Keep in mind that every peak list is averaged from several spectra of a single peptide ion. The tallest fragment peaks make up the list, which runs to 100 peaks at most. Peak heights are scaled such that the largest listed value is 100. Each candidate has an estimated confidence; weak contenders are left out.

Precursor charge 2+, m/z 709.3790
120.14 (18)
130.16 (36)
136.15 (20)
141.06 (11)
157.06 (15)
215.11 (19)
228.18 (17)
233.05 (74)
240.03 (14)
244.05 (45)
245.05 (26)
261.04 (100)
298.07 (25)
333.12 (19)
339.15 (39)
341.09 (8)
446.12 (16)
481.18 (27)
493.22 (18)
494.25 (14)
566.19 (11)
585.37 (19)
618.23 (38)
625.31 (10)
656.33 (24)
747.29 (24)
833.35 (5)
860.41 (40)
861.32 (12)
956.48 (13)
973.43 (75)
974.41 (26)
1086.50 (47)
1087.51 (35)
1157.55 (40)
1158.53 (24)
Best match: M[+15.9949]LAILLEHYNGK
How sure: 0.99
Competing matches: nothing close
Chemical formula: C64H104N16O18S
Calculated monoisotopic mass: 1416.7435 Da
Explained intensity: 59%
Bond coverage: 7 of 11
Stretches of unproven order: M1-L2, Y9-K12
Annotation: 481.18 -> y_4; 618.23 -> y_5; 747.29 -> y_6; 860.41 -> y_7; 973.43 -> y_8; 1086.50 -> y_9; 1157.55 -> y_10; 261.04 -> b_2; 956.48 -> y_8-NH3; 233.05 -> a_2; 136.15 -> imm(Y); 861.32 -> y_7 iso1; 974.41 -> y_8 iso1; 1087.51 -> y_9 iso1; 1158.53 -> y_10 iso1

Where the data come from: The sample originates from Zea mays. Peptides were fragmented with HCD. The fragment scans are low resolution (about ±0.5 m/z).